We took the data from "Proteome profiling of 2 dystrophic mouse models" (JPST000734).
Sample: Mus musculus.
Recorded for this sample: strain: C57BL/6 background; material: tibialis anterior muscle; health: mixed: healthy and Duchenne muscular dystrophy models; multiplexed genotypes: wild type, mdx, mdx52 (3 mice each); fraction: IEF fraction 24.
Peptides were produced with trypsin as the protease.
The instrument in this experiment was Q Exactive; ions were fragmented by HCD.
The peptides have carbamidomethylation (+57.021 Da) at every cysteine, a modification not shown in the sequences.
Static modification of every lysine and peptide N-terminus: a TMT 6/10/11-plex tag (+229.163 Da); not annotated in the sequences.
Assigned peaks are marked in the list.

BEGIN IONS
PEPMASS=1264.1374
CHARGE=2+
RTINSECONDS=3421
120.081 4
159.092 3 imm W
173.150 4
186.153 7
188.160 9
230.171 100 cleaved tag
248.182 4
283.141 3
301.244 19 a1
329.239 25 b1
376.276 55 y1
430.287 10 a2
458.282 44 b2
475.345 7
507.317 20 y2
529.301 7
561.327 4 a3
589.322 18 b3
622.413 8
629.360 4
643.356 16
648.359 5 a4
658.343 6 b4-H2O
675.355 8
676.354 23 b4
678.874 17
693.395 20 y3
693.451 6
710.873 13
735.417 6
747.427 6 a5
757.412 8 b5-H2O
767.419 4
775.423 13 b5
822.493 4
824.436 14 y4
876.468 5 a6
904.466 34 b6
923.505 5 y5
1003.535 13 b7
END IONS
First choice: VEMSVEVSEEGAQVMWMK
Confidence: 0.99
Mods: only the fixed ones
Bond coverage: 12 of 17
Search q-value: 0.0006
Source protein: Myosin-binding protein C, fast-type (Mybpc2, Q5XKE0)
Protein positions: 358-375
Organism: Mus musculus
Neutral mass: 2526.260 Da